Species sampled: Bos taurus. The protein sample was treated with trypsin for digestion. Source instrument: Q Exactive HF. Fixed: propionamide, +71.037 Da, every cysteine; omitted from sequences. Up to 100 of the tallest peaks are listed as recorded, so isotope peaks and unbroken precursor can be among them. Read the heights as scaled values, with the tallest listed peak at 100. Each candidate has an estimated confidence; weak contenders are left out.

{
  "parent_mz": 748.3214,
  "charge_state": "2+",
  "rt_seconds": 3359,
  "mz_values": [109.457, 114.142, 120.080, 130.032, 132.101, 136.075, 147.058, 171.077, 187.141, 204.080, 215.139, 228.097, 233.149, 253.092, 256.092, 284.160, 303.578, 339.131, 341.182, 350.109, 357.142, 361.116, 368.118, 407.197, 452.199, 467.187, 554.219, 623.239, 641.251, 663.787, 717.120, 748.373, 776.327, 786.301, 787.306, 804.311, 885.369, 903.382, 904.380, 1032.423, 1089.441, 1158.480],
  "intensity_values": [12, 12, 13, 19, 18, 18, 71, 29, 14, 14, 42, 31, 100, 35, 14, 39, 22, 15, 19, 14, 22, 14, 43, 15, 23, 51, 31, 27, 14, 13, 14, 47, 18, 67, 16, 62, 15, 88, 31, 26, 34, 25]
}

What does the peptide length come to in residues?
It has 13 residues.

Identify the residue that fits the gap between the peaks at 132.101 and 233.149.
The gap is 101.048, which matches threonine (T), residue mass 101.048.

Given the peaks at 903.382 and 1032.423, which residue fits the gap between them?
They sit 129.041 apart, and that matches glutamate (E) (residue mass 129.043).

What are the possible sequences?
DHDVSSYVEGCTL
Match confidence: 99%

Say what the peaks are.
132.10 y1, 136.08 imm. Y, 215.14 y2-18, 233.15 y2, 253.09 b2, 350.11 b3-18, 361.12 EGC internal, 368.12 b3, 407.20 y3, 452.20 b8^2, 467.19 b4, 554.22 b5, 623.24 b6-18, 641.25 b6, 786.30 b7-18, 787.31 b7-18+i, 804.31 b7, 885.37 b8-18, 903.38 b8, 904.38 b8+i, 1032.42 b9, 1089.44 b10

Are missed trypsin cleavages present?
Zero.

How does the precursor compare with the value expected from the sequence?
The error is -1.0 ppm relative to the theoretical m/z of 748.3221.

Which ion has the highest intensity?
m/z: 233.149 | Ion: y2 | Description: the last 2 residues (TL), charge 1+